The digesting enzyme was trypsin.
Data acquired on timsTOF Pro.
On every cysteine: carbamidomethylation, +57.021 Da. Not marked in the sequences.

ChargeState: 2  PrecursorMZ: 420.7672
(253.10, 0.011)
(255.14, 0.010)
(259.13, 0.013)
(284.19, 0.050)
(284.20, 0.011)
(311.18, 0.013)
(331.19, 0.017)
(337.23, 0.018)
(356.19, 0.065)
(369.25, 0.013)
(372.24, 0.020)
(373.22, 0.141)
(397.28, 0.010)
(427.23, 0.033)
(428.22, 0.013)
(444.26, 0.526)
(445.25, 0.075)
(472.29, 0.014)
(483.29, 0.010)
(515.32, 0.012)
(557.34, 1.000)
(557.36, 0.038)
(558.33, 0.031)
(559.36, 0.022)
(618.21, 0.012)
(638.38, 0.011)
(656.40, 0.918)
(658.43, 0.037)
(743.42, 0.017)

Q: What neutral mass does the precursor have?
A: The m/z less the proton mass (1.00728), all multiplied by 2, is 839.520 Da.

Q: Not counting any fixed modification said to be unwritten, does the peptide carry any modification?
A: Negative.

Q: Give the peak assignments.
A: 373.22 (y3); 444.26 (y4); 557.34 (y5); 656.40 (y6); 284.20 (b3); 397.28 (b4); 356.19 (y3-NH3); 427.23 (y4-NH3)

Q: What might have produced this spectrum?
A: ALVIAPTR
Probability: 0.99
Could also be: none

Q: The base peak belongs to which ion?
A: m/z: 557.34 | Ion: y5 | Description: the last 5 residues (IAPTR), charge 1+

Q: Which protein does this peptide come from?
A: DEAD/DEAH box helicase (CA606_05820, A0A290MQY0), residues 76 to 83 (other genes whose proteins hold it: 3).

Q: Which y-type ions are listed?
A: y3, y4, y5 and y6.